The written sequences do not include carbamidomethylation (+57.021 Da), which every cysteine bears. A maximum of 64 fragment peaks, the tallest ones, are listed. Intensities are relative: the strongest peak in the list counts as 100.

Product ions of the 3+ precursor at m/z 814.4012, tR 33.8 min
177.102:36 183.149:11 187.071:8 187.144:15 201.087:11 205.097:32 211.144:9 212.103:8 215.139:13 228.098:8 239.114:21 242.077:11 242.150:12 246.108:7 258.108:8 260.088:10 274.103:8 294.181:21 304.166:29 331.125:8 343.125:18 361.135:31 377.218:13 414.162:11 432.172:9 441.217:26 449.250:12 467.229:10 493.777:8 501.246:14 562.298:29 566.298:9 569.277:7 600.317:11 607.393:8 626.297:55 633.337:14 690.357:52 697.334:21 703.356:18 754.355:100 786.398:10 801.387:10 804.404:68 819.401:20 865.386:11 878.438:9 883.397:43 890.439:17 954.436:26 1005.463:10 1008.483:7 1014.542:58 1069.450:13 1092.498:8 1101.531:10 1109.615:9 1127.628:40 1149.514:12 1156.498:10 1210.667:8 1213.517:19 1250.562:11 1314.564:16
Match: GFVYVHTPIITGSDAEGAGQM[+15.9949]FK - confident, 99%
Modifications: oxidation on M21
Calculated monoisotopic mass: 2440.1733 Da
Precursor error: +3.5 ppm
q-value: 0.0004
From protein: Asparagine--tRNA ligase (asnS, A3DBI2)
Position in protein: 154-176
Species: Acetivibrio thermocellus
Neutral mass: 2440.182 Da
Labelled peaks: y2 = 294.181, y3 = 441.217, y4 = 569.277, y5 = 626.297, y6 = 697.334, y7 = 754.355, y8 = 883.397, y9 = 954.436, y11 = 1156.498, y12 = 1213.517, y13 = 1314.564, y16(2+) = 819.401, b2 = 205.097, b3 = 304.166, b4 = 467.229, b5 = 566.298, b6 = 703.356, b7 = 804.404, b9 = 1014.542, b10 = 1127.628, y3-64 = 377.218, y5-64 = 562.298, y6-64 = 633.337, y7-64 = 690.357, y8-18 = 865.386, y9-64 = 890.439, y10-64 = 1005.463, y11-64 = 1092.498, y12-64 = 1149.514, y13-64 = 1250.562, b7-18 = 786.398, b10-18 = 1109.615, b11-18 = 1210.667, a2 = 177.102, internal PI-28 = 183.149, internal DA = 187.071, internal IT-28 = 187.144, internal AE = 201.087, internal PI = 211.144, internal IT = 215.139, internal TGS-18 = 228.098, internal HT = 239.114, internal GSD-18 = 242.077, internal TGS = 246.108, internal AEG = 258.108, internal GSD = 260.088, internal SDA = 274.103, internal GSDA = 331.125, internal TGSD = 361.135, internal HTPI = 449.250, internal YVHT = 501.246

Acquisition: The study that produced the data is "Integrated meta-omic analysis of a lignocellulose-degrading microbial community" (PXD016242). Recorded for this sample: organism: SEM1b microbial consortium (Ruminiclostridium thermocellum, Coprothermobacter proteolyticus, Methanothermobacter thermautotrophicus and others); material: cells from culture; medium: spruce cellulose medium; time: 38 h. The digestion used trypsin. Precursors were fragmented using HCD; instrument: Q Exactive.